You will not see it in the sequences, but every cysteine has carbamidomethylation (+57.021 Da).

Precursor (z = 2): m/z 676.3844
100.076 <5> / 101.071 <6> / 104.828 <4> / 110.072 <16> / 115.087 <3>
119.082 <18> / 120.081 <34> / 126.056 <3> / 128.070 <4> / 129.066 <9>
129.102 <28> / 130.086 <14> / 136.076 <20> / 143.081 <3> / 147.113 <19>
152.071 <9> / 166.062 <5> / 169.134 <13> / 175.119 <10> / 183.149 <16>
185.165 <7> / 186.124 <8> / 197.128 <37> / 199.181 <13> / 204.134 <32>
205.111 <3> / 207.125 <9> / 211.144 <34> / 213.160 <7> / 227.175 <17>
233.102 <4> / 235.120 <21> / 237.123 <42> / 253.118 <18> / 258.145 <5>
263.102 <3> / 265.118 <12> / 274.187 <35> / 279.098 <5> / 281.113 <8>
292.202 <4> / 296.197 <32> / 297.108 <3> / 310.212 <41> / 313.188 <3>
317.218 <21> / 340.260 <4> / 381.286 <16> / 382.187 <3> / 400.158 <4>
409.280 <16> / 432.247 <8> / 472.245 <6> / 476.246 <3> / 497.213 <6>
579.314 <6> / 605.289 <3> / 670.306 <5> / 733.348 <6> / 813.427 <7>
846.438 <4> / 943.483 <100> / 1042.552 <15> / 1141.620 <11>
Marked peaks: 101.071 immonium Q, 175.119 y1, 183.149 a2, 211.144 b2, 274.187 y2, 292.202 b3-H2O, 296.197 int(PVV), 310.212 b3, 381.286 a4, 409.280 b4, 472.245 y8^2, 476.246 y4, 605.289 y5, 670.306 int(PLQESD), 733.348 y6, 846.438 y7, 943.483 y8, 1042.552 y9, 1141.620 y10
Putative IDs:
* LPVVPLQESDVR	0.99
Modified residues: none
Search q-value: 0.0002
Protein's organism: Taeniopygia guttata
Order not fixed by the main ion series: L1-P2, S9-D10

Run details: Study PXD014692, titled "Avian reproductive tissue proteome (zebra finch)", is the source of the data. Sample: Taeniopygia guttata. Gonads dounced in RIPA buffer, 150 µg protein run on NuPAGE gel, 4 molecular-weight fractions per sample, in-gel trypsin digestion, StageTip desalting; EASY-nLC 1200 C18 215-min gradient, Q Exactive HF Top20 DDA, MaxQuant LFQ. Sample conditions: run type: fraction series; extract: RIPA buffer protein extract, SDS-PAGE in-gel tryptic digest. Digestion: trypsin. Fragmented using HCD.